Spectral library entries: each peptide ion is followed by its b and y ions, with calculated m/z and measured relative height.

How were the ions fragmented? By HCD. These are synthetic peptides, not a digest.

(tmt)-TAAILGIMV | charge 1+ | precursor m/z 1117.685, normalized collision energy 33
```text
• (249.127, 2%) [y2]
• (331.218, 14%) [b1]
• (402.255, 26%) [b2]
• (473.292, 94%) [b3]
• (586.376, 100%) [b4]
• (699.460, 58%) [b5]
• (756.482, 86%) [b6]
• (869.566, 43%) [b7]
• (1000.606, 14%) [b8]
```

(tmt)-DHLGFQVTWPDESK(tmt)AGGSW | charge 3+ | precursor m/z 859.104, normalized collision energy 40
```text
• (205.097, 14%) [y1]
• (241.632, 7%) [b2(2+)]
• (292.129, 5%) [y2]
• (298.174, 14%) [b3(2+)]
• (326.684, 72%) [b4(2+)]
• (345.197, 35%) [b1]
• (400.219, 31%) [b5(2+)]
• (464.248, 100%) [b6(2+)]
• (482.256, 80%) [b2]
• (513.782, 8%) [b7(2+)]
• (564.306, 2%) [b8(2+)]
• (595.340, 34%) [b3]
• (631.814, 4%) [y10(2+)]
• (652.362, 42%) [b4]
• (657.346, 1%) [b9(2+)]
• (799.430, 36%) [b5]
• (834.467, 6%) [y6]
• (921.499, 9%) [y7]
• (927.489, 21%) [b6]
• (1026.557, 5%) [b7]
• (1050.542, 8%) [y8]
• (1127.605, 2%) [b8]
• (1165.569, 6%) [y9]
• (1262.621, 24%) [y10]
• (1448.701, 2%) [y11]
```

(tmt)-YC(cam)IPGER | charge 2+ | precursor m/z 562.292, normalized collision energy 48
```text
• (175.119, 92%) [y1]
• (304.162, 4%) [y2]
• (361.183, 4%) [y3]
• (366.179, 2%) [y6(2+)]
• (393.234, 57%) [b1]
• (458.236, 45%) [y4]
• (553.264, 100%) [b2]
• (571.320, 7%) [y5]
• (666.348, 16%) [b3]
• (731.350, 8%) [y6]
• (820.422, 3%) [b5]
```

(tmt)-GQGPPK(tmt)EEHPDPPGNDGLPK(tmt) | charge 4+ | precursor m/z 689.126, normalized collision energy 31
```text
• (237.168, 24%) [y2(2+)]
• (376.276, 7%) [y1]
• (415.250, 1%) [b2]
• (472.272, 2%) [b3]
• (473.328, 90%) [y2]
• (473.598, 8%) [b9(3+)]
• (512.321, 1%) [b6(2+)]
• (513.793, 6%) [y8(2+)]
• (544.291, 41%) [b11(3+)]
• (562.319, 90%) [y9(2+)]
• (576.642, 6%) [b12(3+)]
• (576.843, 5%) [b7(2+)]
• (586.413, 2%) [y3]
• (628.000, 1%) [b14(3+)]
• (641.364, 11%) [b8(2+)]
• (643.434, 11%) [y4]
• (666.014, 3%) [b15(3+)]
• (668.359, 5%) [y11(2+)]
• (704.357, 6%) [b16(3+)]
• (709.893, 35%) [b9(2+)]
• (723.364, 23%) [b17(3+)]
• (758.461, 5%) [y5]
• (761.059, 12%) [b18(3+)]
• (815.933, 100%) [b11(2+)]
• (872.504, 2%) [y6]
• (929.525, 3%) [y7]
• (1026.578, 7%) [y8]
• (1084.542, 5%) [b17(2+)]
• (1123.631, 11%) [y9]
• (1141.084, 3%) [b18(2+)]
• (1141.613, 7%) [y17(2+)]
• (1630.859, 2%) [b11]
```

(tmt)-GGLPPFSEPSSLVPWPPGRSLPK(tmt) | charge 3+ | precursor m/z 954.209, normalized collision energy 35
```text
• (287.192, 5%) [b1]
• (344.213, 27%) [b2]
• (376.276, 18%) [y1]
• (457.297, 95%) [b3]
• (473.328, 20%) [y2]
• (540.840, 27%) [y8(2+)]
• (554.350, 9%) [b4]
• (586.413, 2%) [y3]
• (633.880, 5%) [y9(2+)]
• (673.445, 2%) [y4]
• (682.406, 61%) [y10(2+)]
• (731.940, 11%) [y11(2+)]
• (788.482, 2%) [y12(2+)]
• (798.471, 18%) [b6]
• (831.998, 5%) [y13(2+)]
• (885.503, 16%) [b7]
• (924.041, 39%) [y15(2+)]
• (983.620, 9%) [y7]
• (988.562, 5%) [y16(2+)]
• (1014.546, 73%) [b8]
• (1032.078, 7%) [y17(2+)]
• (1080.673, 45%) [y8]
• (1105.612, 7%) [y18(2+)]
• (1154.139, 16%) [y19(2+)]
• (1194.649, 5%) [b21(2+)]
• (1198.631, 2%) [b10]
• (1202.665, 61%) [y20(2+)]
• (1266.752, 9%) [y9]
• (1285.663, 9%) [b11]
• (1363.805, 100%) [y10]
• (1398.747, 11%) [b12]
• (1462.873, 9%) [y11]
• (1497.815, 11%) [b13]
• (1575.957, 2%) [y12]
• (1847.074, 7%) [y15]
```

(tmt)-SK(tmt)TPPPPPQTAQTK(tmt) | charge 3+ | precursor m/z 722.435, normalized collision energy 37
```text
• (317.202, 4%) [b1]
• (337.734, 5%) [b2(2+)]
• (376.276, 27%) [y1]
• (388.258, 86%) [b3(2+)]
• (436.784, 49%) [b4(2+)]
• (477.323, 28%) [y2]
• (485.310, 67%) [b5(2+)]
• (501.793, 11%) [y7(2+)]
• (533.837, 43%) [b6(2+)]
• (550.319, 61%) [y8(2+)]
• (582.363, 17%) [b7(2+)]
• (598.845, 41%) [y9(2+)]
• (605.382, 27%) [y3]
• (647.372, 20%) [y10(2+)]
• (674.460, 14%) [b2]
• (676.419, 27%) [y4]
• (694.919, 11%) [b9(2+)]
• (695.898, 8%) [y11(2+)]
• (745.443, 11%) [b10(2+)]
• (746.422, 3%) [y12(2+)]
• (775.508, 44%) [b3]
• (777.467, 43%) [y5]
• (872.561, 6%) [b4]
• (905.525, 15%) [y6]
• (969.613, 3%) [b5]
• (1002.578, 100%) [y7]
• (1099.631, 85%) [y8]
• (1196.684, 35%) [y9]
• (1293.736, 7%) [y10]
• (1390.789, 4%) [y11]
```

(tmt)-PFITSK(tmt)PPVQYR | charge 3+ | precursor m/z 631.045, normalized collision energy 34
```text
• (175.119, 65%) [y1]
• (338.182, 7%) [y2]
• (380.211, 4%) [y6(2+)]
• (466.241, 6%) [y3]
• (474.291, 39%) [b2]
• (566.860, 64%) [b6(2+)]
• (587.375, 23%) [b3]
• (615.387, 7%) [b7(2+)]
• (652.880, 13%) [y9(2+)]
• (662.362, 21%) [y5]
• (688.423, 14%) [b4]
• (709.422, 14%) [y10(2+)]
• (713.447, 22%) [b9(2+)]
• (759.415, 100%) [y6]
• (775.455, 15%) [b5]
• (777.476, 16%) [b10(2+)]
• (782.956, 7%) [y11(2+)]
• (859.008, 13%) [b11(2+)]
• (1116.673, 9%) [y7]
• (1203.705, 13%) [y8]
• (1304.752, 29%) [y9]
• (1417.836, 7%) [y10]
• (1564.905, 9%) [y11]
```

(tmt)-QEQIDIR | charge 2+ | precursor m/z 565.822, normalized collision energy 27
```text
• (175.119, 20%) [y1]
• (288.203, 100%) [y2]
• (358.229, 6%) [b1]
• (403.230, 1%) [y3]
• (487.271, 6%) [b2]
• (516.314, 1%) [y4]
• (615.330, 7%) [b3]
• (644.373, 4%) [y5]
• (728.414, 3%) [b4]
• (773.415, 3%) [y6]
• (843.441, 57%) [b5]
• (956.525, 6%) [b6]
```

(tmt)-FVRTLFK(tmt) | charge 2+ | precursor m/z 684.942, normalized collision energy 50
```text
• (376.276, 20%) [y1]
• (377.239, 100%) [b1]
• (476.307, 34%) [b2]
• (523.344, 14%) [y2]
• (632.408, 9%) [b3]
• (636.428, 6%) [y3]
• (733.456, 2%) [b4]
• (737.476, 6%) [y4]
• (993.608, 4%) [b6]
```

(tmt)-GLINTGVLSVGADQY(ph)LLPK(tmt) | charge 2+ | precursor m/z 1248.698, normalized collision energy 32
```text
• (287.192, 3%) [b1]
• (376.276, 9%) [y1]
• (400.276, 8%) [b2]
• (473.328, 100%) [y2]
• (513.360, 10%) [b3]
• (586.413, 15%) [y3]
• (627.403, 10%) [b4]
• (699.497, 5%) [y4]
• (728.450, 8%) [b5]
• (785.472, 7%) [b6]
• (884.540, 20%) [b7]
• (942.526, 3%) [y5]
• (997.624, 17%) [b8]
• (1070.585, 4%) [y6]
• (1084.656, 11%) [b9]
• (1183.725, 9%) [b10]
• (1185.612, 6%) [y7]
• (1311.783, 4%) [b12]
• (1313.670, 10%) [y9]
• (1426.810, 10%) [b13]
• (1499.771, 4%) [y11]
• (1612.855, 3%) [y12]
• (1768.945, 3%) [y14]
• (1910.983, 4%) [b16]
```

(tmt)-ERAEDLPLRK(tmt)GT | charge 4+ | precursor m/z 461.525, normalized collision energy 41
```text
• (120.066, 2%) [y1]
• (258.161, 8%) [b2(2+)]
• (358.200, 8%) [b4(2+)]
• (359.213, 7%) [b1]
• (402.269, 2%) [y5(2+)]
• (415.714, 100%) [b5(2+)]
• (437.252, 2%) [b9(3+)]
• (450.795, 15%) [y6(2+)]
• (472.256, 26%) [b6(2+)]
• (495.630, 1%) [y11(3+)]
• (507.337, 19%) [y7(2+)]
• (520.782, 9%) [b7(2+)]
• (534.345, 9%) [y3]
• (564.851, 6%) [y8(2+)]
• (577.324, 4%) [b8(2+)]
• (586.351, 2%) [b3]
• (629.372, 2%) [y9(2+)]
• (664.890, 3%) [y10(2+)]
• (715.394, 2%) [b4]
• (830.421, 6%) [b5]
• (943.505, 3%) [b6]
```

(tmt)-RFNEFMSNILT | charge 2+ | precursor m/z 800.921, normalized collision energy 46
```text
• (120.066, 9%) [y1]
• (233.150, 9%) [y2]
• (386.271, 33%) [b1]
• (462.250, 100%) [b5(2+)]
• (527.771, 65%) [b6(2+)]
• (533.340, 12%) [b2]
• (571.287, 36%) [b7(2+)]
• (628.308, 36%) [b8(2+)]
• (647.383, 21%) [b3]
• (776.425, 72%) [b4]
• (923.494, 38%) [b5]
• (1054.534, 10%) [b6]
• (1141.566, 9%) [b7]
• (1255.609, 26%) [b8]
```

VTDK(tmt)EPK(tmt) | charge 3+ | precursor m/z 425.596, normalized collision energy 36
```text
• (201.123, 11%) [b2]
• (237.168, 18%) [y2(2+)]
• (316.150, 1%) [b3]
• (337.208, 2%) [b4(2+)]
• (376.276, 33%) [y1]
• (473.328, 100%) [y2]
• (480.318, 25%) [y4(2+)]
• (537.832, 29%) [y5(2+)]
• (588.355, 25%) [y6(2+)]
• (673.408, 3%) [b4]
• (802.451, 4%) [b5]
```